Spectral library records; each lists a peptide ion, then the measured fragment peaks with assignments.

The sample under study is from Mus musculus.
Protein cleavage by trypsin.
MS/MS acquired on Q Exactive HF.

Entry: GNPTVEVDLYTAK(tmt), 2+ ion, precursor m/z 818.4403
230.170 [100.0] [tag ion]; 181.097 [97.4] [internal PT-H2O]; 376.275 [90.6] [y1]; 548.360 [66.9] [y3]; 447.313 [59.4] [y2]
711.424 [59.0] [y4]; 199.108 [38.8] [internal PT]; 824.508 [33.9] [y5]; 280.165 [33.0] [internal PTV-H2O]; 352.161 [32.9] [b4-H2O]
939.534 [32.6] [y6]; 335.135 [29.0]; 171.113 [25.3] [internal PT-CO]; 427.218 [25.2] [internal PTVE]; 229.118 [24.9] [internal VE]
136.076 [23.0] [imm Y]; 201.123 [21.9] [internal TV]; 172.072 [17.8] [b2]; 1038.601 [17.6] [y7]; 252.098 [15.1] [b3-NH3]
212.553 [14.0]; 183.113 [12.2] [internal TV-H2O]; 173.128 [11.9] [internal TV-CO]; 173.150 [11.8]; 325.150 [11.8]
298.176 [11.7] [internal PTV]; 276.166 [11.7]; 353.146 [10.9] [b4-NH3]; 175.119 [10.2]; 406.208 [10.0]
344.144 [9.8] [internal EVD]; 434.203 [9.3]; 211.107 [9.2] [internal VE-H2O]; 399.223 [9.0]; 212.560 [8.9]
416.234 [8.3]; 1167.645 [8.2] [y8]; 251.102 [8.0]; 326.134 [7.5] [internal EVD-H2O]; 328.186 [7.5] [internal VEV]
How sure: very high

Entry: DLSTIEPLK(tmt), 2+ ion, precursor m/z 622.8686
201.123 [100.0] [a2]; 376.276 [97.8] [y1]; 586.412 [90.8] [y3]; 230.170 [83.2] [tag ion]; 229.118 [56.7] [b2]
489.360 [33.7] [y2]; 298.140 [25.6] [b3-H2O]; 697.445 [20.3] [y4-H2O]; 381.177 [20.2]; 120.081 [19.5]
715.455 [17.6] [y4]; 187.144 [17.3] [internal TI-CO]; 399.187 [16.2] [b4-H2O]; 175.119 [13.3]; 171.076 [13.0] [internal ST-H2O]
215.139 [11.5] [internal TI]; 284.160 [9.4]; 183.113 [8.6]; 188.160 [7.9]; 238.155 [7.6]
183.149 [7.4]; 136.076 [7.3]; 176.160 [7.0]; 329.238 [6.7]; 266.150 [6.3]
269.186 [6.2]; 692.349 [5.9]; 301.207 [5.8]; 316.150 [5.6] [b3]; 293.709 [5.0]
243.134 [4.9] [internal IE]; 141.102 [4.7]; 828.538 [4.7] [y5]; 181.097 [4.6]; 280.129 [4.4]
475.344 [4.4]; 602.370 [3.9]; 169.134 [2.8]; 187.072 [2.8]; 189.087 [2.7] [internal ST]
How sure: high
Other possibilities: DISTLEPLK(tmt) (very low)